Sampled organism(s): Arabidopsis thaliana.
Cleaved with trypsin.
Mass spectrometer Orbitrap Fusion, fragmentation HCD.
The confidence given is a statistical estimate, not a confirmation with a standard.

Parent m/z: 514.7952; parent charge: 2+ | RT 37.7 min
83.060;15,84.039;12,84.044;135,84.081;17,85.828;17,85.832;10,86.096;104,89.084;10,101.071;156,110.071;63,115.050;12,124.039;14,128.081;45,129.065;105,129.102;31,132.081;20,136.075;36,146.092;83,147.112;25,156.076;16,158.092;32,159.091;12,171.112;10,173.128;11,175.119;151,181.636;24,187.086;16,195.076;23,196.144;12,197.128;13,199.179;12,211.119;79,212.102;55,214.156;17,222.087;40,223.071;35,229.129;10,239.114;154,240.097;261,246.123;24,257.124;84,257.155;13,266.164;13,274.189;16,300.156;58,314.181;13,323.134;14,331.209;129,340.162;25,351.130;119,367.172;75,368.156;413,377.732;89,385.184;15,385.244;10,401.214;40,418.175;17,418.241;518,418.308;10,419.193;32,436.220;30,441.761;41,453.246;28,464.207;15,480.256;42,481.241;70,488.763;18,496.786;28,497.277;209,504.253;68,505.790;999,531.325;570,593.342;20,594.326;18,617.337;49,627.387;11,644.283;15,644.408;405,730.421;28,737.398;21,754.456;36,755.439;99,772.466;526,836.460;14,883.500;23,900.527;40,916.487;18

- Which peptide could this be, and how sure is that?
  1. QQQLLSGVR: 99%

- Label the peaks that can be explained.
  505.790 -> prec-H2O++ | 531.325 -> y5+ | 772.466 -> y7+ | 418.241 -> y4+ | 368.156 -> b3-NH3+ | 644.408 -> y6+ | 240.097 -> b2-NH3+ | 101.071 -> a1+ | 239.114 -> b2-H2O+ | 175.119 -> y1+ | 84.044 -> Imm-Q-NH3 | 331.209 -> y3+ | 86.096 -> Imm-L/I | 755.439 -> y7-NH3+ | 377.732 -> y7-H2O++ | 257.124 -> b2+ | 367.172 -> b3-H2O+ | 481.241 -> b4-NH3+ | 480.256 -> b4-H2O+ | 441.761 -> y8-H2O++ | 401.214 -> y4-NH3+ | 900.527 -> y8+ | 754.456 -> y7-H2O+ | 158.092 -> y1-NH3+ | 883.500 -> y8-NH3+ | 737.398 -> b7-H2O+ | 593.342 -> b5-H2O+ | 594.326 -> b5-NH3+ | 274.189 -> y2+ | 385.184 -> b3+ | 836.460 -> b8-H2O+ | 314.181 -> y3-NH3+ | 266.164 -> y5++ | 627.387 -> y6-NH3+ | 229.129 -> a2+

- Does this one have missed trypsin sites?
  No site was missed.

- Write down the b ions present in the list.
  b2 and b3.